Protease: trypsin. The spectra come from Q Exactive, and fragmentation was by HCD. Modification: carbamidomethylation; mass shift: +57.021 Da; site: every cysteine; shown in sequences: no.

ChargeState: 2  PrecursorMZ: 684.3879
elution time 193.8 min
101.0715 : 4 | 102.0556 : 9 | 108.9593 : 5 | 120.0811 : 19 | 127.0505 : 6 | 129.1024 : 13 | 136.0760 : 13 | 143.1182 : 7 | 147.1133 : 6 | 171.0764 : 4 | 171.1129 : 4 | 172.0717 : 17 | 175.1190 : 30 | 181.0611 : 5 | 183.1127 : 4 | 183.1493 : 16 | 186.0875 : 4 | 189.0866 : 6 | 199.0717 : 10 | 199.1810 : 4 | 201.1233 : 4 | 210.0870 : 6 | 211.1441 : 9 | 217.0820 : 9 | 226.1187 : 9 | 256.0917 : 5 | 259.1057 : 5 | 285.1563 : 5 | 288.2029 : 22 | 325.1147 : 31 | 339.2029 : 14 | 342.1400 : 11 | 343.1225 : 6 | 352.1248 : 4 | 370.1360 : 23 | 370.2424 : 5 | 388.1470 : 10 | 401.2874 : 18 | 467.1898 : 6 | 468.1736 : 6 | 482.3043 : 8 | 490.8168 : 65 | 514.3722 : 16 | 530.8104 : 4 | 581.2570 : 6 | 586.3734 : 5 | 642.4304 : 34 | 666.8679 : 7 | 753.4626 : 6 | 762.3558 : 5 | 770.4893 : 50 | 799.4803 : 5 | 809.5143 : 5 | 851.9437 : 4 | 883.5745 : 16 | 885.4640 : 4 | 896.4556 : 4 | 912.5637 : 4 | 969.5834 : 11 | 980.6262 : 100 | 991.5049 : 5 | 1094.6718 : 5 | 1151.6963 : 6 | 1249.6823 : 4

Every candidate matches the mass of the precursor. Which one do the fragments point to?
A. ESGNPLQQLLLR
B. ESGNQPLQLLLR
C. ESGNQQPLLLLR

Choice A (ESGNPLQQLLLR).

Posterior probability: 0.99
Peaks accounted for: y1 +R at 175.1190; y2 +L at 288.2029; y3 +L at 401.2874; y4 +L at 514.3722; y5 +Q at 642.4304; y6 +Q at 770.4893; y7 +L at 883.5745; y8 +P at 980.6262; y8^2 at 490.8168; y9 +N at 1094.6718; y10 +G at 1151.6963; b2 +ES at 217.0820; b4 +GN at 388.1470; y6-NH3 at 753.4626; y8-NH3^2 at 482.3043; b2-H2O at 199.0717; b3-H2O at 256.0917; b4-H2O at 370.1360; b5-H2O at 467.1898; b5-NH3 at 468.1736; b6-NH3 at 581.2570; a1 at 102.0556; a2 at 189.0866; GN internal at 172.0717; PL-CO internal at 183.1493; PL internal at 211.1441; SGN internal at 259.1057; PLQ internal at 339.2029; imm(Q) at 101.0715